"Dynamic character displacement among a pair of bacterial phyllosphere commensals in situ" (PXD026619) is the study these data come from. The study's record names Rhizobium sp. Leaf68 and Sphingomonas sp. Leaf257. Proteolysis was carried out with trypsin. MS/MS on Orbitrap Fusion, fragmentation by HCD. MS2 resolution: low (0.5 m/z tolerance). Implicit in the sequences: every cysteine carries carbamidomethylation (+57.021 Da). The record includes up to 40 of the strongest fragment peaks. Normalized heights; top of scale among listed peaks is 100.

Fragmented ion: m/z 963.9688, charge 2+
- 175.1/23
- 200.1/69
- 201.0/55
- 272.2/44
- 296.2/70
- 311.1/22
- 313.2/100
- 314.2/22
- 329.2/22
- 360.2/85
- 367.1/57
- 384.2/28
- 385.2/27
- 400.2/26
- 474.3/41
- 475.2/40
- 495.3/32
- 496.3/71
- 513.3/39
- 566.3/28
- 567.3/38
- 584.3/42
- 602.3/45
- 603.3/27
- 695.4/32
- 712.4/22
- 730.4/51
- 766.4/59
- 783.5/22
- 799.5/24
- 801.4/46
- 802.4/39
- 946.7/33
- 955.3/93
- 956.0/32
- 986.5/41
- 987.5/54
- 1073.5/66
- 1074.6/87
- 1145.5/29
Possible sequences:
1. QALAEAQAASGQAQQNGQR - near certain
Modifications: none | Theoretical neutral mass: 1925.9304 Da | Matched intensity: 64% | Bonds covered: 15 of 18 | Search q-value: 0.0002 | Source protein: Lipoprotein (N4G62_18015, A0ABU5LVH3) | Protein positions: 57-75
Matched peaks: b3 at 313.2; precursor-H2O++ at 955.3; y3 at 360.2; b5-NH3 at 496.3; b3-NH3 at 296.2; b2 at 200.1; y10 at 1073.5; b8-NH3 at 766.4; y6 at 730.4; y7 at 801.4; y5 at 602.3; b6 at 584.3; y9 at 986.5; y4 at 474.3; b5 at 513.3; b6-NH3 at 567.3; b5-H2O at 495.3; b7-NH3 at 695.4; b6-H2O at 566.3; b4 at 384.2; y1 at 175.1; b7 at 712.4; b8 at 783.5